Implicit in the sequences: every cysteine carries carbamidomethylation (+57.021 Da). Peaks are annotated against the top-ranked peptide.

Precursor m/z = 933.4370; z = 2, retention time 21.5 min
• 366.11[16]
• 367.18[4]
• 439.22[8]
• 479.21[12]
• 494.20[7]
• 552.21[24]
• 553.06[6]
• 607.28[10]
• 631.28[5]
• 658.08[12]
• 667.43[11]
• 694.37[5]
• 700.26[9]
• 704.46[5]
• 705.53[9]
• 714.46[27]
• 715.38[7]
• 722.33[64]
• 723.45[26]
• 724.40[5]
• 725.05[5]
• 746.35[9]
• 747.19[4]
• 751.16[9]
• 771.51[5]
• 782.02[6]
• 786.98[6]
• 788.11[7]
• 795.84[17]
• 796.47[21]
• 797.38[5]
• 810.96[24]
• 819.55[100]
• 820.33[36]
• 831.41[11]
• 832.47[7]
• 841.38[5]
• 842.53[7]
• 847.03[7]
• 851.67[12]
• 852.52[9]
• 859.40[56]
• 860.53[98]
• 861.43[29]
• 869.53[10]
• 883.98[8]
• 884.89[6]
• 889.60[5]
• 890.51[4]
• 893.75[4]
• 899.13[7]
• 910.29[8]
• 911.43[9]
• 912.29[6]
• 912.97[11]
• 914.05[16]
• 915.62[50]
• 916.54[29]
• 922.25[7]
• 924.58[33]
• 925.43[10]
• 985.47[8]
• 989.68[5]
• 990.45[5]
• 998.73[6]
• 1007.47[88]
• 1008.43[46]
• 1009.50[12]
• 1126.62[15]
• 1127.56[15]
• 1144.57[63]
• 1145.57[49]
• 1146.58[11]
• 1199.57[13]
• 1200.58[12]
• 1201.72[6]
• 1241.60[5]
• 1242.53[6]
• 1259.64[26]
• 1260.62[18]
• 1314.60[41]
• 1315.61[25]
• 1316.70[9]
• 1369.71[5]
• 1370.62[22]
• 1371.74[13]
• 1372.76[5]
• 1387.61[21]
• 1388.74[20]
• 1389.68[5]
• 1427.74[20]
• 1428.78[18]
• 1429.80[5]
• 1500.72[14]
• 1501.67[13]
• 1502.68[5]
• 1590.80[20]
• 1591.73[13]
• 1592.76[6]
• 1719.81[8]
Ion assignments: 439.22 y3 +YEK, 552.21 y4 +L, 667.43 y5 +D, 796.47 y6 +E, 910.29 y7 +N, 1007.47 y8 +P, 1144.57 y9 +H, 1259.64 y10 +D, 1387.61 y11 +Q, 1500.72 y12 +L, 751.16 y12^2, 819.55 y13^2 +H, 883.98 y14^2 +E, 366.11 b3 +VEH, 479.21 b4 +L, 607.28 b5 +Q, 722.33 b6 +D, 859.40 b7 +H, 1199.57 b10 +PNE, 1314.60 b11 +D, 1427.74 b12 +L, 714.46 b12^2, 1590.80 b13 +Y, 795.84 b13^2, 1719.81 b14 +E, 860.53 b14^2, 1126.62 y9-H2O, 1241.60 y10-H2O, 1242.53 y10-NH3, 1369.71 y11-H2O, 1370.62 y11-NH3, 704.46 b6-H2O, 841.38 b7-H2O, 842.53 b7-NH3, 831.41 a7, 924.58 precursor-H2O^2, 367.18 b3 iso1, 553.06 y4 iso1, 723.45 b6 iso1, 797.38 y6 iso1, 1008.43 y8 iso1, 1145.57 y9 iso1, 1200.58 b10 iso1, 1260.62 y10 iso1, 1315.61 b11 iso1, 1371.74 y11-NH3 iso1, 1388.74 y11 iso1, 1428.78 b12 iso1, 1501.67 y12 iso1, 1591.73 b13 iso1
Sequences that fit:
  VEHLQDHPNEDLYEK | 99%
Elemental formula: C81H120N22O29
Matched intensity: 70%
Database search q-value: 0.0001
From protein: Importin subunit alpha (CHLRE_04g215850v5, A8J9Q1)
Residues: 472-486
Residues the ladder does not order: none

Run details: This one is from Chlamydomonas reinhardtii. Conditions of this sample: run type: fraction series; material: whole cells; fraction: 50. The protease used was trypsin. Fragmentation was done with CID. MS2 resolution: low (0.5 m/z tolerance).